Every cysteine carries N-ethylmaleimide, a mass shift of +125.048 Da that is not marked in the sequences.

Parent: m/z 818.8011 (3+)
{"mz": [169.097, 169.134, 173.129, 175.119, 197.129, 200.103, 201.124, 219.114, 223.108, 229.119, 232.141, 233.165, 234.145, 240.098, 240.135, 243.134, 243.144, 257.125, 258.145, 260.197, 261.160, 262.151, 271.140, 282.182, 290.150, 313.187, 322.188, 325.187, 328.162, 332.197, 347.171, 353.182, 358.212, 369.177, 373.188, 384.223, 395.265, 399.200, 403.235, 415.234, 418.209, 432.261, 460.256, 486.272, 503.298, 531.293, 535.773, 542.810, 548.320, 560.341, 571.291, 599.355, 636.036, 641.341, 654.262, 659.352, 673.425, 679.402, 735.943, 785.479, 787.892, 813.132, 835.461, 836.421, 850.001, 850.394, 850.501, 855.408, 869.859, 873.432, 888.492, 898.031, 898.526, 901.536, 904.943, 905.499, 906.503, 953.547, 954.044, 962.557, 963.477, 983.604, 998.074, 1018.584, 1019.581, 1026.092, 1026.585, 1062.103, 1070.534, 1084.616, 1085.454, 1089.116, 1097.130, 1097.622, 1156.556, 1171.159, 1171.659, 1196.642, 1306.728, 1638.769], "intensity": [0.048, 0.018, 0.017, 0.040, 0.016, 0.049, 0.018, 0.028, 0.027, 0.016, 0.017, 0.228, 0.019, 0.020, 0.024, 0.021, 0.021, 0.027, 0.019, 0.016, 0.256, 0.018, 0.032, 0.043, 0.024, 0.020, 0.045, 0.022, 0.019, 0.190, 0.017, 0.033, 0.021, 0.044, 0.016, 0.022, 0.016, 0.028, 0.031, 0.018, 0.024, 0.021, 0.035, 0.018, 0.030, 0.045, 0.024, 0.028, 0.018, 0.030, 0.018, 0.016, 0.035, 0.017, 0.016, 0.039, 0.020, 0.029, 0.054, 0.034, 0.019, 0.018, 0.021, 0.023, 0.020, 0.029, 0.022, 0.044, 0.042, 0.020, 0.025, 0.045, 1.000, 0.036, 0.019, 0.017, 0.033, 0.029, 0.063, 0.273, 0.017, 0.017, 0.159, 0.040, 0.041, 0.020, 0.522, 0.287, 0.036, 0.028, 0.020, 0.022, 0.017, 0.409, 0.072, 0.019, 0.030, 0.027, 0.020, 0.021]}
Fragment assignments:
mz,ion
175.119,y1 +R
232.141,y2 +G
888.492,y8
679.402,y12^2
735.943,y13^2 +L
785.479,y14^2 +V
850.001,y15^2 +Q[+0.9840]
898.526,y16^2 +P
962.557,y17^2 +Q
998.074,y18^2 +A
1026.585,y19^2 +G
1062.103,y20^2 +A
1097.622,y21^2 +A
1171.159,y22^2 +F
261.160,b2 +LF
332.197,b3 +A
403.235,b4 +A
460.256,b5 +G
531.293,b6 +A
659.352,b7 +Q
953.547,y17-H2O^2
954.044,y17-NH3^2
1089.116,y21-NH3^2
641.341,b7-H2O
233.165,a2
432.261,a5
503.298,a6
813.132,precursor-NH3^3
169.134,int. PV-CO
173.129,int. IS-CO
197.129,int. PV
200.103,int. AQ
201.124,int. IS
219.114,int. FA
229.119,int. Q[+0.9840]V
257.125,int. GAQ
271.140,int. AAGA
290.150,int. FAA
328.162,int. AGAQ
347.171,int. FAAG
850.501,y15^2 isotope
1171.659,y22^2 isotope
Peptide matches:
* LFAAGAQPQ[+0.9840]VLTLVRPISYPVGR 98%
Modifications: deamidation on Q9
Molecular formula: C114H184N30O30
Calculated monoisotopic mass: 2453.3795 Da
Intensity explained: 74%
Cleavages seen: 14 of 22
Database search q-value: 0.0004
Order not shown by the fragments: T12-R15, P16-V21

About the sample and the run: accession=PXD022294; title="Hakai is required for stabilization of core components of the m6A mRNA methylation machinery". Material from Drosophila melanogaster was analysed. Experimental condition: strain: S2R+; material: cells; genotype: control knockdown (lacZ dsRNA). Protease used: trypsin. The fragmentation method was HCD, and the measurements were made on Q Exactive Plus.